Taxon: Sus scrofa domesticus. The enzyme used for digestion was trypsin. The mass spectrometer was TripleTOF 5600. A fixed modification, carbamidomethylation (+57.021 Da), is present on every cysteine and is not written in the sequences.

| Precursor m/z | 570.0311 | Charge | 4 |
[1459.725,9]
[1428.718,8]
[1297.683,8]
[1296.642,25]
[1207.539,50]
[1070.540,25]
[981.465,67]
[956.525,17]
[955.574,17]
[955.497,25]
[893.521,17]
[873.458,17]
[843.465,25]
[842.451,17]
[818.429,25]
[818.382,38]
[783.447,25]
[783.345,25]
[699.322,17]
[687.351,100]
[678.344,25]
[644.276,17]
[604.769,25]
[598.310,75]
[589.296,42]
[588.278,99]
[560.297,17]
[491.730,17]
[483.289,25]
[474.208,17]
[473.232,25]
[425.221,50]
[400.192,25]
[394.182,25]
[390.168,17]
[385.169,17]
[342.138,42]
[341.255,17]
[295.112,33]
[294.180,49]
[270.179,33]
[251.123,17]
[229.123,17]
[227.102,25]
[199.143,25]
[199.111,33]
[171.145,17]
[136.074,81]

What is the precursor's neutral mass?
In daltons, 2276.095, from (m/z − 1.00728) × 4.

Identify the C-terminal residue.
It is lysine (K).

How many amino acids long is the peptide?
Number of residues: 19.

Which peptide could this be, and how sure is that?
* VVAVNDPFIDPEYMVYMFK (0.99)

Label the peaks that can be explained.
136.074	Imm-Y
171.145	a2
199.143	b2
227.102	int PE
270.179	b3
294.180	y2
295.112	int YM
425.221	y3
473.232	int DPFI
483.289	b5
588.278	y4
598.310	b6
678.344	b7-NH3
687.351	y5
783.345	y12-NH3^2
818.382	y6
842.451	b8
981.465	y7
1070.540	b10
1207.539	y9
1296.642	b12
1459.725	b13

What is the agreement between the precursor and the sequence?
Calculated m/z 570.0297 implies an error of +2.4 ppm.